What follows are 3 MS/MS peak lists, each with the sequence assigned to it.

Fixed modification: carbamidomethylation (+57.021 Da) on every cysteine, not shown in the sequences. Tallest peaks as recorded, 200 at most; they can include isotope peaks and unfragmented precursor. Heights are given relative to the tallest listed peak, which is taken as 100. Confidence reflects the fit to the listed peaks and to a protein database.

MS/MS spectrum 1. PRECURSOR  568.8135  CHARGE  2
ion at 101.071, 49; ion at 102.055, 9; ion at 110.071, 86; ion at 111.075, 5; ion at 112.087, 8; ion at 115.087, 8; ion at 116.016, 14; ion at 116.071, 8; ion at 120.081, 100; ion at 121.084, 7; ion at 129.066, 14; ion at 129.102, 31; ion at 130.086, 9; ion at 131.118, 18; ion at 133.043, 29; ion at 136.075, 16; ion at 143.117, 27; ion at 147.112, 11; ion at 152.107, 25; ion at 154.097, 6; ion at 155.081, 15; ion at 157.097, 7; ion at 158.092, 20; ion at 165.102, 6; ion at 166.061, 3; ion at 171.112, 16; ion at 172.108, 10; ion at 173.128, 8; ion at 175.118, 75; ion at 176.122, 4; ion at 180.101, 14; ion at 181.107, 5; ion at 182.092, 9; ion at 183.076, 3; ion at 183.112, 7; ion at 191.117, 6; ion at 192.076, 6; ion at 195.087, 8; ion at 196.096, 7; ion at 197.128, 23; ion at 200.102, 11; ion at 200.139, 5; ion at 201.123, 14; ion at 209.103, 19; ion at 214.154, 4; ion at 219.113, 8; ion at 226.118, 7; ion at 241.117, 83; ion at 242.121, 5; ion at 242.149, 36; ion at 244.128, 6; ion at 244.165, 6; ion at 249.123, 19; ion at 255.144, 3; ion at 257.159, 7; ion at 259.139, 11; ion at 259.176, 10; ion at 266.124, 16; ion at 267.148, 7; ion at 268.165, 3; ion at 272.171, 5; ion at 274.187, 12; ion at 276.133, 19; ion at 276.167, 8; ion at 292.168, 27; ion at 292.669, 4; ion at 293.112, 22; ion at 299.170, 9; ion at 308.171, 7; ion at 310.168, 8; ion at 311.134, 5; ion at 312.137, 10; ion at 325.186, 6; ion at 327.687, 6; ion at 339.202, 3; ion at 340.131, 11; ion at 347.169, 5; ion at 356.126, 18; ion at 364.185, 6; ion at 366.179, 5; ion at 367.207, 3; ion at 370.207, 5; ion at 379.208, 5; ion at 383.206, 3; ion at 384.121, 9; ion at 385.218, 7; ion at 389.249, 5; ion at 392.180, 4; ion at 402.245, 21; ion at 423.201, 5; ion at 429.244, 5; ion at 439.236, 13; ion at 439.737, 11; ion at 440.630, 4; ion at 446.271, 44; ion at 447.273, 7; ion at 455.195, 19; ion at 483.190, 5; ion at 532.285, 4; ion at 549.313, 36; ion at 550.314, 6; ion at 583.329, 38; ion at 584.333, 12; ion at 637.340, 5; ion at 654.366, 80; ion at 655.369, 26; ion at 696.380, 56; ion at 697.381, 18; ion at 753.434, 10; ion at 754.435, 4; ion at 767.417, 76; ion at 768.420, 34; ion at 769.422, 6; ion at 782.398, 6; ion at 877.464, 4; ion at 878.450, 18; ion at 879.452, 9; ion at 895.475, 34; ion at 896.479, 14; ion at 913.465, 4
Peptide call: AGLQAFFQVR [99%]
Source protein: Ceruloplasmin (Cp, P13635) | Species: Rattus norvegicus | Precursor neutral mass: 1135.612 Da
Fragment ions: 120.081 [Imm-F]; 767.417 [y6]; 175.118 [y1]; 696.380 [y5]; 101.071 [a2]; 242.149 [b3]; 549.313 [y4]; 895.475 [y7]; 768.420 [y6 isotope]; 402.245 [y3]; 158.092 [y1-NH3]; 878.450 [y7-NH3]; 697.381 [y5 isotope]; 129.066 [b2]; 896.479 [y7 isotope]; 274.187 [y2]; 299.170 [internal GLQ]; 879.452 [y7-NH3 isotope]; 112.087 [Imm-R-NH3]; 257.159 [y2-NH3]; 385.218 [y3-NH3]; 121.084 [Imm-F isotope]; 550.314 [y4 isotope]; 769.422 [y6 2nd isotope]; 423.201 [internal FFQ]; 370.207 [b4]; 366.179 [internal AFF]; 347.169 [internal QAF]; 532.285 [y4-NH3]; 214.154 [a3]; 176.122 [y1 isotope]

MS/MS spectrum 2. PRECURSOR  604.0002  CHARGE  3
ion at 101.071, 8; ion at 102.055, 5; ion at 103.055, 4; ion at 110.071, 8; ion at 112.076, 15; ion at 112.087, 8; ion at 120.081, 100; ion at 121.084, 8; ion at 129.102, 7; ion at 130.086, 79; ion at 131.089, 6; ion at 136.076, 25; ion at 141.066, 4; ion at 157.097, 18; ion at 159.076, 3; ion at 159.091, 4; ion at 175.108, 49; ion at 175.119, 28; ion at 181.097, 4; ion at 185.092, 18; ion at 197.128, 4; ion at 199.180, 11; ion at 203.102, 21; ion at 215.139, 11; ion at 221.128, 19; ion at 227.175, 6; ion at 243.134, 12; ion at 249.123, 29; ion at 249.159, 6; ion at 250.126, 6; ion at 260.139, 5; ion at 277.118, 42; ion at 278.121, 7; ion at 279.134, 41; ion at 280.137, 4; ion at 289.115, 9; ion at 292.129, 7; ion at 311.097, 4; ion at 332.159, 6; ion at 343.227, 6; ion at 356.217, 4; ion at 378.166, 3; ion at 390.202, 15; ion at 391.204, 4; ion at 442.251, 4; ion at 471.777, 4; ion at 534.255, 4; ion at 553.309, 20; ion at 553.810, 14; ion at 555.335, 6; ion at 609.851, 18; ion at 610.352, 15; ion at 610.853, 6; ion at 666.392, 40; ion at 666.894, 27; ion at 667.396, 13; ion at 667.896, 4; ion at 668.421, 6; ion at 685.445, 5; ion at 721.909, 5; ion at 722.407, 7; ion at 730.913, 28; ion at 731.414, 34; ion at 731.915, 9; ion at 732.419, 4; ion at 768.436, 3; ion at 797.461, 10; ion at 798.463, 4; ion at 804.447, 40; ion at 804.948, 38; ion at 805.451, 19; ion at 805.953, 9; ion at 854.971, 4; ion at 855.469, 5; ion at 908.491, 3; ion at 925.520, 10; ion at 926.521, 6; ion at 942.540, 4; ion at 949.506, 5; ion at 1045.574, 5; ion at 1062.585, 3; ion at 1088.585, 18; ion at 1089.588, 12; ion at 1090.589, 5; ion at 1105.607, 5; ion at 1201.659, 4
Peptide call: TTFELIYQELLQRR [99%]
Source protein: Inter alpha-trypsin inhibitor, heavy chain 4 (Itih4, F7EYF5) | Species: Rattus norvegicus | Precursor neutral mass: 1808.979 Da
Fragment ions: 120.081 [Imm-F]; 175.108 [a2]; 277.118 [internal FE]; 804.447 [y12^2+]; 666.392 [y10^2+]; 804.948 [y12^2+ isotope]; 731.414 [y11^2+ isotope]; 249.123 [internal TF]; 175.119 [y1]; 730.913 [y11^2+]; 666.894 [y10^2+ isotope]; 136.076 [Imm-Y]; 203.102 [b2]; 553.309 [y8^2+]; 221.128 [internal TF-CO]; 805.451 [y12^2+ 2nd isotope]; 1088.585 [y8-NH3]; 185.092 [b2-H2O]; 609.851 [y9^2+]; 610.352 [y9^2+ isotope]; 390.202 [internal FEL]; 553.810 [y8^2+ isotope]; 667.396 [y10^2+ 2nd isotope]; 243.134 [internal EL]; 1089.588 [y8-NH3 isotope]; 199.180 [internal LI-CO]; 215.139 [internal EL-CO]; 797.461 [y6-NH3]; 925.520 [y7-NH3]; 731.915 [y11^2+ 2nd isotope]; 805.953 [y12^2+ 3rd isotope]; 112.087 [Imm-R-NH3]; 121.084 [Imm-F isotope]; 101.071 [Imm-Q]; 292.129 [internal YQ]; 722.407 [y11-NH3^2+]; 278.121 [internal FE isotope]; 926.521 [y7-NH3 isotope]; 668.421 [y5-NH3]; 343.227 [y5^2+]; 332.159 [b3-H2O]; 610.853 [y9^2+ 2nd isotope]; 227.175 [internal LI]; 555.335 [y4-NH3]; 250.126 [internal TF isotope]; 102.055 [Imm-E]; 721.909 [y11-H2O^2+]; 1090.589 [y8-NH3 2nd isotope]; 685.445 [y5]; 1105.607 [y8]; 855.469 [y13^2+ isotope]; 442.251 [y3-NH3]; 798.463 [y6-NH3 isotope]; 667.896 [y10^2+ 3rd isotope]; 732.419 [y11^2+ 3rd isotope]; 391.204 [internal FEL isotope]; 356.217 [internal ELI]; 854.971 [y13^2+]; 471.777 [y7^2+]; 942.540 [y7]; 534.255 [internal IYQE]; 1201.659 [y9-NH3]; 378.166 [internal TFE]

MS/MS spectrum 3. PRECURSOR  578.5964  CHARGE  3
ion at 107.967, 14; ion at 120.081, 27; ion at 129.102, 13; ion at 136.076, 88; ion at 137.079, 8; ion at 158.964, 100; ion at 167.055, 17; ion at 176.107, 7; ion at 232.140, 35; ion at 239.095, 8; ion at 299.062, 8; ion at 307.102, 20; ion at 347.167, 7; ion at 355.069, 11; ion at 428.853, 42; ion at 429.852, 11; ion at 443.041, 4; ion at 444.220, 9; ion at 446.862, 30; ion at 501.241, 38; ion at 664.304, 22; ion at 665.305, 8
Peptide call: FTKENEGTYYGPDGR [90%]
Source protein: Ceruloplasmin (Cp, P13635) | Species: Rattus norvegicus | Precursor neutral mass: 1732.767 Da
Fragment ions: 136.076 [Imm-Y]; 501.241 [y5]; 232.140 [y2]; 120.081 [Imm-F]; 664.304 [y6]; 444.220 [y4]; 137.079 [Imm-Y isotope]; 665.305 [y6 isotope]; 347.167 [y3]

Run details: The sample was sourced from Rattus norvegicus. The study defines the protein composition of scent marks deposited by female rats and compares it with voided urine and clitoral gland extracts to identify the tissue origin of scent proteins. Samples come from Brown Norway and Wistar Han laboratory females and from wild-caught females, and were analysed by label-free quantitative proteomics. For digestion, trypsin was used.